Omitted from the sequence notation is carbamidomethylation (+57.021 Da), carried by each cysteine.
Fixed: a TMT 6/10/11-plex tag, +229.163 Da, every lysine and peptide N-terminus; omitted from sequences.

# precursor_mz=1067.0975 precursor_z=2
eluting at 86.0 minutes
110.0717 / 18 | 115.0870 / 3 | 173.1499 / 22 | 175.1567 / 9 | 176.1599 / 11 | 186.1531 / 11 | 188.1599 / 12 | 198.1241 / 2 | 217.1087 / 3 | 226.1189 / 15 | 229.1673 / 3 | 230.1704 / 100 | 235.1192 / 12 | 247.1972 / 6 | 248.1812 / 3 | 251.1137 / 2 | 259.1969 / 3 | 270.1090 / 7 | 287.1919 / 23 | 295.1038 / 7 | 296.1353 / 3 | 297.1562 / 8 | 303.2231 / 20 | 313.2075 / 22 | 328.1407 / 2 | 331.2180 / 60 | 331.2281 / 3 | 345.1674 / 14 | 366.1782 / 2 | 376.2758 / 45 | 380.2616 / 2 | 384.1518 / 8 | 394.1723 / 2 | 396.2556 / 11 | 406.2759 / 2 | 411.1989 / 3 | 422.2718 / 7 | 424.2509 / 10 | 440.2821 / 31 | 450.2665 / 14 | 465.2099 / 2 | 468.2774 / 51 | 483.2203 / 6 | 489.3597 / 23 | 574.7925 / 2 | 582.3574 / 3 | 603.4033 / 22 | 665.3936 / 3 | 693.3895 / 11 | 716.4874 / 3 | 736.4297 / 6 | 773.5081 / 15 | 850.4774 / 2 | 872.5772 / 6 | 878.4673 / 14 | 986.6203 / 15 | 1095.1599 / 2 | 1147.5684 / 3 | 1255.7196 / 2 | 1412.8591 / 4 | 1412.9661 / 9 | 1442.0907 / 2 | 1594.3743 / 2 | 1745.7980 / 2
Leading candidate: THPQANPGDNVGLNIK
Probability correct: 0.99
Also possible: none
Share of listed intensity explained: 69%
Cleavages seen: 11 of 15
Measured neutral mass: 2132.180 Da
Residues whose order the peaks leave open: P3-Q4, A5-N6, P7-D9
What each peak is: 110.0717: immonium H | 198.1241: internal PQ-CO | 226.1189: internal PQ | 230.1704: tag ion | 235.1192: internal HP | 270.1090: internal PGD | 297.1562: internal PQA | 303.2231: a1+ | 331.2180: b1+ | 376.2758: y1+ | 384.1518: internal NPGD | 411.1989: internal PQAN | 440.2821: a2+ | 450.2665: b2-H2O+ | 468.2774: b2+ | 483.2203: internal PGDNV | 489.3597: y2+ | 603.4033: y3+ | 665.3936: a4+ | 693.3895: b4+ | 716.4874: y4+ | 773.5081: y5+ | 850.4774: a6+ | 872.5772: y6+ | 878.4673: b6+ | 986.6203: y7+ | 1147.5684: b9+ | 1255.7196: y10+

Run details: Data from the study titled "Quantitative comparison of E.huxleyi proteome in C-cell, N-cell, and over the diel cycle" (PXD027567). The sample was sourced from Emiliania huxleyi. The digestion used trypsin. Recorded with HCD fragmentation (instrument: Q Exactive HF).